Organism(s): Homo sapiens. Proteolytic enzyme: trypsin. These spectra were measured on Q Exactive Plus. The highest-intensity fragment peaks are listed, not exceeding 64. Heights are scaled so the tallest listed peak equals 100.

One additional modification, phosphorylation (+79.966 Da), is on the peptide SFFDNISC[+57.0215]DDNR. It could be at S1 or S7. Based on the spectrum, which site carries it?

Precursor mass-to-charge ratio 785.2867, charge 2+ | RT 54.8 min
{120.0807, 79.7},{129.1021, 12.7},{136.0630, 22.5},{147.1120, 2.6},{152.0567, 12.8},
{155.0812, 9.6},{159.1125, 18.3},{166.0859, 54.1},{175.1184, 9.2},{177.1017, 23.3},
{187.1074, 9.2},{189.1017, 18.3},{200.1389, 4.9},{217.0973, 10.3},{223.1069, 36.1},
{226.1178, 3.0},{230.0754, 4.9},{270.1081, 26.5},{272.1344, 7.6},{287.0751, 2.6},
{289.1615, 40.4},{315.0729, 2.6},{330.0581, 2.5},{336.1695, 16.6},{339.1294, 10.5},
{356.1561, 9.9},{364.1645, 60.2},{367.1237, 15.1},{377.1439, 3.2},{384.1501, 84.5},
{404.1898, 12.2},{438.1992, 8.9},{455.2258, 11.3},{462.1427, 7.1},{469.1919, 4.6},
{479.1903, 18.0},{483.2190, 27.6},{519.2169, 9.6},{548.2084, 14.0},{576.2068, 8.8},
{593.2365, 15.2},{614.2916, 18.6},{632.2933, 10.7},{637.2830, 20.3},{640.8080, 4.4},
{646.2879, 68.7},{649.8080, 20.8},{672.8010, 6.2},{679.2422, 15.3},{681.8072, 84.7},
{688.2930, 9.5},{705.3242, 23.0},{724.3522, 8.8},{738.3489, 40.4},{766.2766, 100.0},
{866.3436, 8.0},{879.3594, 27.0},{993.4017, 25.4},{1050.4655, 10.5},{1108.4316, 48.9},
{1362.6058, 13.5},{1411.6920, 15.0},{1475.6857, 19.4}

Placement on S1 fits y6+ at 766.2766, y7+ at 879.3594 and y9+ at 1108.4316; placement on S7 does not. The peptide is S[+79.9663]FFDNISC[+57.0215]DDNR, with the modification on S1.

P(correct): 0.99
Ion assignments: y1+ = 175.1184; y2+ = 289.1615; y3+ = 404.1898; y4+ = 519.2169; y5+ = 679.2422; y6+ = 766.2766; y7+ = 879.3594; y8+ = 993.4017; y9+ = 1108.4316; b2+ = 315.0729; b3+ = 462.1427; y2-NH3+ = 272.1344; b2-H3PO4+ = 217.0973; b3-H3PO4+ = 364.1645; b4-H3PO4+ = 479.1903; b5-H3PO4+ = 593.2365; a2+ = 287.0751; internal-FDN = 377.1439; Imm-F = 120.0807